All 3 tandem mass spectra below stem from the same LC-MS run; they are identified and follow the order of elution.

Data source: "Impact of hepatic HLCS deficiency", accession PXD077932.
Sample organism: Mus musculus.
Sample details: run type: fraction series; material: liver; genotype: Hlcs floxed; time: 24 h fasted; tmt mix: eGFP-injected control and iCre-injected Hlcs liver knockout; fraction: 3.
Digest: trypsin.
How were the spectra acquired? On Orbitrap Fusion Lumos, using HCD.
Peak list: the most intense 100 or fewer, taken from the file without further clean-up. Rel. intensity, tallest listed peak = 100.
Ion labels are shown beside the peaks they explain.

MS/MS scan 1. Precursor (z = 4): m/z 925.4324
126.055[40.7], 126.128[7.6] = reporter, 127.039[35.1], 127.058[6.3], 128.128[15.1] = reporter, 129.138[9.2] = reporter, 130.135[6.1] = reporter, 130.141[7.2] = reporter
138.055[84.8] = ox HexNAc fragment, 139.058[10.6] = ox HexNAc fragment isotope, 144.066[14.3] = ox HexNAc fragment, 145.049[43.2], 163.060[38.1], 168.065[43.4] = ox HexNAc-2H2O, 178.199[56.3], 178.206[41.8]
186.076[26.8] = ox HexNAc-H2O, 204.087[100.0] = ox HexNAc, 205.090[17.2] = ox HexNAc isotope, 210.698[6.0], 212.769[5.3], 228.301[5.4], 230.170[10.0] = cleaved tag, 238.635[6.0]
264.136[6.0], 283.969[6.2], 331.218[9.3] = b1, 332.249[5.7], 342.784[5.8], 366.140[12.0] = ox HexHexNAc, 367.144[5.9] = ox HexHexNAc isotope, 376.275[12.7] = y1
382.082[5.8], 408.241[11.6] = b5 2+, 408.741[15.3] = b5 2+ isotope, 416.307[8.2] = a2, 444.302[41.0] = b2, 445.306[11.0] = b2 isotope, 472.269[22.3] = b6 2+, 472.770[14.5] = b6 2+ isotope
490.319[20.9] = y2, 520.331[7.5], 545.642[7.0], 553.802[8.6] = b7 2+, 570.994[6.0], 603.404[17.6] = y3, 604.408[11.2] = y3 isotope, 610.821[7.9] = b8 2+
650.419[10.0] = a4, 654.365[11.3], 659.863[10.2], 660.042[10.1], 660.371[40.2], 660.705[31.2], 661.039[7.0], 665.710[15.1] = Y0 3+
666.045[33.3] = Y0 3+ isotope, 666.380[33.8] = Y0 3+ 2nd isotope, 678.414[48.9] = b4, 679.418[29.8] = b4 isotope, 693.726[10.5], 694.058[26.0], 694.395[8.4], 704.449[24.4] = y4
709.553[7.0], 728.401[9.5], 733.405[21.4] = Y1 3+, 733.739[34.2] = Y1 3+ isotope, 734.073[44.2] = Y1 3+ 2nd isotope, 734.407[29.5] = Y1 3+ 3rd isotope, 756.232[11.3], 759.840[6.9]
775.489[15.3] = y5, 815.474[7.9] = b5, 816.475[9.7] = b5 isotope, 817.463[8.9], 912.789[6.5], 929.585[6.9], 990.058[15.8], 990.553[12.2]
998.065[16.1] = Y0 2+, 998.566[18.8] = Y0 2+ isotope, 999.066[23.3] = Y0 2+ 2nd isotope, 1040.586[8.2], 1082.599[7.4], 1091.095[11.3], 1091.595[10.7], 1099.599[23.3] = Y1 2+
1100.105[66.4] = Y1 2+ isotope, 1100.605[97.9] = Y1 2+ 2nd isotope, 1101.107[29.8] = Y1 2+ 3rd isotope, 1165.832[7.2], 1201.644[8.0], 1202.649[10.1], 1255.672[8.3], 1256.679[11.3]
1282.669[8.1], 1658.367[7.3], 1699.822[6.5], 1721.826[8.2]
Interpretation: [TMT6plex]-TIPHHQYN[Glycan:HexNAc2Hex8]ATINK[TMT6plex] via the M+1 peak, probability 90%

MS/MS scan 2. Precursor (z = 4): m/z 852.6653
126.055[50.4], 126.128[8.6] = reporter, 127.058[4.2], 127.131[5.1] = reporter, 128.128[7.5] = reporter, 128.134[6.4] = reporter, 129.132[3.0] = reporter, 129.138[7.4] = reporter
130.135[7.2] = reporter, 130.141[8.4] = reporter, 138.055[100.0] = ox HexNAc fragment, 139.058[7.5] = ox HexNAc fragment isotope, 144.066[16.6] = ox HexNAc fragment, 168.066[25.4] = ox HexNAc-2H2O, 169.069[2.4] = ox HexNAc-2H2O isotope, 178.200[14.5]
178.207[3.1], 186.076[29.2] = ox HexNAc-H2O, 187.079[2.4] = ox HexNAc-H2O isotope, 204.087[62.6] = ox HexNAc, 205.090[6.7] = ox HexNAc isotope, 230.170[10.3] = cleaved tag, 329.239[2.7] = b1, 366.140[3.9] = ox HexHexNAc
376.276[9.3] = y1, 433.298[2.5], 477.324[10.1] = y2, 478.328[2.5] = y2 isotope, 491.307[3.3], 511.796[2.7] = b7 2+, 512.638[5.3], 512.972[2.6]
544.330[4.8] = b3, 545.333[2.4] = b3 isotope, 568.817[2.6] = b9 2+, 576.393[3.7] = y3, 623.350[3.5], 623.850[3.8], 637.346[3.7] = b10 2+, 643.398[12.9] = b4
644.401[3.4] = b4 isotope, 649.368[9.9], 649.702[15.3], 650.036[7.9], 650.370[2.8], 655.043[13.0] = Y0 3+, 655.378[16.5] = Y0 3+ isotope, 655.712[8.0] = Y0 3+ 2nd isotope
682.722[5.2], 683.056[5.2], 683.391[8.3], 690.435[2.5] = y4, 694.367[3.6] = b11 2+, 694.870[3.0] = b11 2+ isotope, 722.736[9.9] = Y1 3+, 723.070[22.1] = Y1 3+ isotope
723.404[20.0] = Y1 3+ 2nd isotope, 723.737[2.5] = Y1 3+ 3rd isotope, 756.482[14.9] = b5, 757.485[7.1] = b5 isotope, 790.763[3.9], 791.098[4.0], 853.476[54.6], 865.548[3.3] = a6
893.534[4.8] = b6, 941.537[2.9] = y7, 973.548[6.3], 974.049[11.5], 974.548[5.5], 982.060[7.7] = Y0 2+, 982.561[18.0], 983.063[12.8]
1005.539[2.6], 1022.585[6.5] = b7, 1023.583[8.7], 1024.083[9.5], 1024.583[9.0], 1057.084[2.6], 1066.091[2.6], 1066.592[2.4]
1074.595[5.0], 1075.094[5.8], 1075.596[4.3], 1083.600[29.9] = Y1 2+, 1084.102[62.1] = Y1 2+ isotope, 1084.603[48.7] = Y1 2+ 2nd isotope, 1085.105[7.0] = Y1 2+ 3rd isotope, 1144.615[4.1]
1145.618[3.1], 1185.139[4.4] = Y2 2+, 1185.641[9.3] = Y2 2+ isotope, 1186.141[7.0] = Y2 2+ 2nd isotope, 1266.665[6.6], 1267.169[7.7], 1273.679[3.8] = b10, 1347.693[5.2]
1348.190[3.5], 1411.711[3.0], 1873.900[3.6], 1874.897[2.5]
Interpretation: [TMT6plex]-VSQVLHEGGHNVTK[TMT6plex] with an N-glycan of about 1445 Da, composition not settled, probability 90%

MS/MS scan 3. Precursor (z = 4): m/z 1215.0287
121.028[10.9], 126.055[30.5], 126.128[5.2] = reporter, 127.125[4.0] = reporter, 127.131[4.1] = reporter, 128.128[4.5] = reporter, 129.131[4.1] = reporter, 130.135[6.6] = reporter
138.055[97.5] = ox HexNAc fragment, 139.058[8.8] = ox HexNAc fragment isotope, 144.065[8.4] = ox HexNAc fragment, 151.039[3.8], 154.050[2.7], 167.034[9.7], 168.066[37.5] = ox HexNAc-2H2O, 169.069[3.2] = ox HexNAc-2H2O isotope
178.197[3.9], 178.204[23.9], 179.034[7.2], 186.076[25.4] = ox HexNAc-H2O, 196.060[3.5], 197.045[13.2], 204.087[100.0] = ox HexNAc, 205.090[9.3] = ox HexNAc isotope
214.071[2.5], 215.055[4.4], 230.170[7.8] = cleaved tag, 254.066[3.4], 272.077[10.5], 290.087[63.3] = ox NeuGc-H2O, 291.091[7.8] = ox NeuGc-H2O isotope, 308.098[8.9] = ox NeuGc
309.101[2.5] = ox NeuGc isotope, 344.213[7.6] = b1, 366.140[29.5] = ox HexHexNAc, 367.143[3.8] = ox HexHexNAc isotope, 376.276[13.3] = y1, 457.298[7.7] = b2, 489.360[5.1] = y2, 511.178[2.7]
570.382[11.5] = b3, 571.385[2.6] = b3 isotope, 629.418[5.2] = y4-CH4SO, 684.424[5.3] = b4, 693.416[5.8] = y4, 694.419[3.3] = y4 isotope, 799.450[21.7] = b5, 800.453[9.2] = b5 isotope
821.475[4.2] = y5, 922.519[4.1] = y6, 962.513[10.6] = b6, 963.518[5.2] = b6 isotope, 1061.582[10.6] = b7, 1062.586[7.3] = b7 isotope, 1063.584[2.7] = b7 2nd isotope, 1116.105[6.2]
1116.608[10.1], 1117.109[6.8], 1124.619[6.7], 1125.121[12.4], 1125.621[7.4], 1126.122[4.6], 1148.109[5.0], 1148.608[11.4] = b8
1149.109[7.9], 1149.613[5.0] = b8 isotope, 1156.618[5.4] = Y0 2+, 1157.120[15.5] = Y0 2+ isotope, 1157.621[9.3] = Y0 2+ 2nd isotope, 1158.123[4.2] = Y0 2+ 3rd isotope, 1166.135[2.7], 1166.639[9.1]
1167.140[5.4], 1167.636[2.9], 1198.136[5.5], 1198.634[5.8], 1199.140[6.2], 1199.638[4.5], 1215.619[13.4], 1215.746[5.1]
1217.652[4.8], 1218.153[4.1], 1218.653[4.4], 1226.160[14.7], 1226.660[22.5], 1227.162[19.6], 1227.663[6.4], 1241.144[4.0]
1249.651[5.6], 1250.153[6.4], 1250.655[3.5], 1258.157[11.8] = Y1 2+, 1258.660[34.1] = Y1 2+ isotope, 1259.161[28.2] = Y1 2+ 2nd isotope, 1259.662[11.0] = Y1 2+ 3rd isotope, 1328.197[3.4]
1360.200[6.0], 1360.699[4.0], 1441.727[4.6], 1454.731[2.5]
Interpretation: [TMT6plex]-NLINDYVSN[Glycan:HexNAc4Hex5NeuGc3]QTQGM[Oxidation]IK[TMT6plex] via the M+1 peak, probability 90%